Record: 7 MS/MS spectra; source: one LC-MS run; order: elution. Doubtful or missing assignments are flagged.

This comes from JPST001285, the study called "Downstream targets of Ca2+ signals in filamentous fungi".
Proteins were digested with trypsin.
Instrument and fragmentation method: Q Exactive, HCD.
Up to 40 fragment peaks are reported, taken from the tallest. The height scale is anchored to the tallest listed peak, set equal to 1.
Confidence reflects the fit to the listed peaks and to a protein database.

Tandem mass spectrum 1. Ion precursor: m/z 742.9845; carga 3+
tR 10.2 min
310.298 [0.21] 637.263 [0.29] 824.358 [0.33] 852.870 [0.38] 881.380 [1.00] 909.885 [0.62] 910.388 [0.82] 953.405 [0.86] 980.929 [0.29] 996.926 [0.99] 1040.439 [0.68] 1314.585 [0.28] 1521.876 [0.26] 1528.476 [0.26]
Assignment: FSSSGGGGGGGRFSSS[+27.9949]SGYGGGSSR
Confidence: very weak, 5%
Could also be: FSSSGGGGGGGRFSSSS[+27.9949]GYGGGSSR (very weak, 5%); FSSSGGGGGGGRFSSSSGYGGGS[+27.9949]SR (very weak, 5%); FSSSGGGGGGGRFSSSSGYGGGSS[+27.9949]R (very weak, 5%)
These differ only in where the modification sits.
Precursor neutral mass: 2225.932 Da
Fragment ions under the best match:
ion	m/z
y20++	881.380
y23++	996.926
y22++	953.405
y21++ isotope	910.388
y24++	1040.439
y21++	909.885
y19++	852.870
y18++	824.358
b8	637.263

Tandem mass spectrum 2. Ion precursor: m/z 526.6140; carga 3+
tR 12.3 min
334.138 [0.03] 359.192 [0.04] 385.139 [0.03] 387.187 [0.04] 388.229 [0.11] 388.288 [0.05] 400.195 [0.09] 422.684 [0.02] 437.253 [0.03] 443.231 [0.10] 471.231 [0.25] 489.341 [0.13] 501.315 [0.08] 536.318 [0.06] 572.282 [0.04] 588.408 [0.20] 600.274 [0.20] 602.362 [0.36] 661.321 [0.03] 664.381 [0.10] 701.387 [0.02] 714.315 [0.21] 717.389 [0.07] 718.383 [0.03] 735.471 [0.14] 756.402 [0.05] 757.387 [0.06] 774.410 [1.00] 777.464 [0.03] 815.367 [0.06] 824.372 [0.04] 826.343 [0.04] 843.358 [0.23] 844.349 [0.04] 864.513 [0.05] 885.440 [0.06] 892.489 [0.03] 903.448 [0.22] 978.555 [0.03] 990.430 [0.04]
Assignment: [+27.9949]-RTNAENEFVTIKK
Confidence: weak, 50%
Could also be: RT[+27.9949]NAENEFVTIKK (very weak, 35%)
These differ only in where the modification sits.
Precursor neutral mass: 1576.820 Da
Fragment ions under the best match:
ion	m/z
b4	471.231
b7	843.358
b6	714.315
y5	588.408
b5	600.274
y6	735.471
y4	489.341
b3	400.195
a7	815.367
y7	864.513
y3	388.288
b8	990.430
a5	572.282
b7-NH3	826.343
y8	978.555

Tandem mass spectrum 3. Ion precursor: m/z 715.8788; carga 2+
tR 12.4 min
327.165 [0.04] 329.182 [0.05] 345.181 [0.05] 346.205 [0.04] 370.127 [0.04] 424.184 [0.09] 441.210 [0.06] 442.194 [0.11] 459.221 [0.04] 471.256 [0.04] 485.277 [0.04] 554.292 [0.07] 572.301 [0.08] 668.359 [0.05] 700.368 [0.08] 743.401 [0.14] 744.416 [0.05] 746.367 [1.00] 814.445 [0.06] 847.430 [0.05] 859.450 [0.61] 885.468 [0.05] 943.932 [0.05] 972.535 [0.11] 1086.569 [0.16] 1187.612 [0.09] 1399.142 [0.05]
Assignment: TAATNIIPS[+27.9949]STGAAK
Confidence: very weak, 15%
Could also be: TAATNIIPSS[+27.9949]TGAAK (very weak, 15%); TAATNIIPSST[+27.9949]GAAK (very weak, 10%)
These differ only in where the modification sits.
Precursor neutral mass: 1429.743 Da
Fragment ions under the best match:
ion	m/z
y8	746.367
y9	859.450
y11	1086.569
y10	972.535
b5-NH3	442.194
y12	1187.612
b6	572.301
b6-H2O	554.292
b5-H2O	441.210
b4	345.181
y4-NH3	329.182
b7-NH3	668.359
b4-H2O	327.165
b5	459.221
y4	346.205

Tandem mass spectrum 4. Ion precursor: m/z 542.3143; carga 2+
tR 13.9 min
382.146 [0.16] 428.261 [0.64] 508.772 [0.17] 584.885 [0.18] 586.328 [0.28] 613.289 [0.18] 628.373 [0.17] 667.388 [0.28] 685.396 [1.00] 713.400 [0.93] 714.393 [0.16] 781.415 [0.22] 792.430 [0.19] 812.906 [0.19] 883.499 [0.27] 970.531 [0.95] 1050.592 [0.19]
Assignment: unassigned
Precursor neutral mass: 1082.614 Da

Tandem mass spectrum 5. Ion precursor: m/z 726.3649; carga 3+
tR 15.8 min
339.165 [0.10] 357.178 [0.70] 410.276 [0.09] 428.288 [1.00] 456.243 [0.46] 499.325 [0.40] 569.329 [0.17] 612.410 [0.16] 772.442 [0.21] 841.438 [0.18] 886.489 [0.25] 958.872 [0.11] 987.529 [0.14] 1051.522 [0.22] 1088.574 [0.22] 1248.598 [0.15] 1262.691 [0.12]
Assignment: DIQVLSNASC[+57.0215]TTNC[+57.0215]LAPLAK via the M+1 peak
Confidence: very strong, 99%
Monoisotopic mass: 2175.0664 Da
Cleavages seen: 12 of 19
Precursor neutral mass: 2176.073 Da (M+1 peak)
Fragment ions:
ion	m/z
y4	428.288
b3	357.178
b4	456.243
y5	499.325
y8	886.489
y10	1088.574
y7	772.442
b8	841.438
b5	569.329
y6	612.410
y11	1248.598
y9	987.529
b3-H2O	339.165
y4-H2O	410.276

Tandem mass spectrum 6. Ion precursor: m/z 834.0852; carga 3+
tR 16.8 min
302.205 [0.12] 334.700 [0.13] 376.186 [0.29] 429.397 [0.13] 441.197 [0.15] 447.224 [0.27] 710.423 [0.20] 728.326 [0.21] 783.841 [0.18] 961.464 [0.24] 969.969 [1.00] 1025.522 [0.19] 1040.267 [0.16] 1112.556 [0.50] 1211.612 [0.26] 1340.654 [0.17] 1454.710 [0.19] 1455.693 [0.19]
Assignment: FEVALPSATQNEVSGEEAEHLIK via the M+2 peak
Confidence: strong, 90%
Monoisotopic mass: 2497.2336 Da
Cleavages seen: 9 of 22
Precursor neutral mass: 2499.234 Da (M+2 peak)
Fragment ions:
ion	m/z
y18++	969.969
y10	1112.556
b3	376.186
b4	447.224
y11	1211.612
y18-NH3++	961.464
y6	710.423
y9	1025.522
y13	1454.710
b14-H2O	1455.693
y12	1340.654

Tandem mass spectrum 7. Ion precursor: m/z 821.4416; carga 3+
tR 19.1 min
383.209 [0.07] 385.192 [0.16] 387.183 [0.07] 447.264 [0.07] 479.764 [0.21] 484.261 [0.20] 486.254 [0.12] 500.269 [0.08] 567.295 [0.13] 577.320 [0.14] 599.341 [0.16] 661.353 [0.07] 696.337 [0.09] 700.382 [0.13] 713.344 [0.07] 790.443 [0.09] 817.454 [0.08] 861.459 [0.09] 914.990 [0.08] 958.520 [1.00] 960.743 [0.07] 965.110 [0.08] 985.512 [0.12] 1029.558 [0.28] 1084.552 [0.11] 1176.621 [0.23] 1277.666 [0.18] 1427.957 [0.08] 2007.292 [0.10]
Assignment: VETGVITPGMVVTFAPANVTTEVK via the M+2 peak
Confidence: very strong, 99%
Monoisotopic mass: 2459.2982 Da
Cleavages seen: 13 of 23
Precursor neutral mass: 2461.303 Da (M+2 peak)
Fragment ions:
ion	m/z
y9	958.520
y10	1029.558
y11	1176.621
y9++	479.764
PGMVV internal	484.261
y12	1277.666
b6	599.341
PGMV internal	385.192
y5	577.320
b7	700.382
b5	486.254
b10	985.512
b11	1084.552
y7	790.443
y8	861.459
b4	387.183